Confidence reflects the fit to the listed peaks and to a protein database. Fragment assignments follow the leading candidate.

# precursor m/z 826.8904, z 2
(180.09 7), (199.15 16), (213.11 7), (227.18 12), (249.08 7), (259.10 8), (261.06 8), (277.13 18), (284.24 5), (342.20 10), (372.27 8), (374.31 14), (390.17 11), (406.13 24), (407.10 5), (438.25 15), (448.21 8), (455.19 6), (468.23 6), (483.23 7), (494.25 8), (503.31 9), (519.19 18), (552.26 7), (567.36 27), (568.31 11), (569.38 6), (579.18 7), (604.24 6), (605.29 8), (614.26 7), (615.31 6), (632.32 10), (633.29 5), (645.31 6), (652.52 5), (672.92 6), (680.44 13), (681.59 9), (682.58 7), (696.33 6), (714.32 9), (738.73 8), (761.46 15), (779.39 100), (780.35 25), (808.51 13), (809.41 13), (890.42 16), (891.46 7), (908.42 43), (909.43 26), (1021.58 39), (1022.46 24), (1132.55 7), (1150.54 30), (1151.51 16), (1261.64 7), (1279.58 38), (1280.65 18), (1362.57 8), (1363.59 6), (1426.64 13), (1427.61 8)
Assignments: y4+ 438.25, y5+ 567.36, y7+ 779.39, y7++ 390.17, y8+ 908.42, y9+ 1021.58, y10+ 1150.54, y11+ 1279.58, y12+ 1426.64, b2+ 227.18, b3+ 374.31, b4+ 503.31, b5+ 632.32, y2-NH3+ 277.13, y8-H2O+ 890.42, y10-H2O+ 1132.55, y11-H2O+ 1261.64, b5-H2O+ 614.26, a2+ 199.15, a5+ 604.24, y7-H2O+ or y13-H2O++ 761.46, y5+ isotope 568.31, b5+ isotope 633.29, y7+ isotope 780.35, y8+ isotope 909.43, y9+ isotope 1022.46, y10+ isotope 1151.51, y11+ isotope 1280.65, y12+ isotope 1427.61
Suggested sequence: ILM[+15.9949]EEIEPDEGSFK, 99%
Modifications: oxidation on M3 | Chemical formula: C72H113N15O27S | Error: +0.7 ppm | Backbone bonds with an ion: 8 of 13 | Observed mass: 1651.766 Da

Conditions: Sample details: organism: enrichment culture (Acetobacterium wieringae and Comamonas sp.); material: cells; medium: H2/bicarbonate minimal medium; treatment: isoprene; time: 10 days. Proteolytic enzyme: trypsin. Acquired on Orbitrap Fusion Lumos with HCD. Expect fragment mass errors of up to 0.5 m/z.